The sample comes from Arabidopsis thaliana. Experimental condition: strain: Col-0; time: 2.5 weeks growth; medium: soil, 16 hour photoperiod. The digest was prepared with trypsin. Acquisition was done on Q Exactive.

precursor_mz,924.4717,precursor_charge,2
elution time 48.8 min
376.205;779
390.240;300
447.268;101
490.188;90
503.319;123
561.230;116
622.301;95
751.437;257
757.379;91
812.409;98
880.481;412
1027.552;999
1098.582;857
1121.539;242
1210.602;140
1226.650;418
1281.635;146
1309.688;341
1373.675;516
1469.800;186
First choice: FIDVM[Oxidation]QAFETFITAAK
Reliability: very high, 99%
Also possible: none in contention
PTMs: oxidation on M5
Calculated mass: 1846.9175 Da
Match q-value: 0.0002
Observed mass: 1846.929 Da
Ion assignments: 390.240 (y4); 503.319 (y5); 622.301 (b5); 751.437 (y7); 880.481 (y8); 1027.552 (y9); 1098.582 (y10); 1226.650 (y11); 1309.688 (y12-CH4SO); 1373.675 (y12)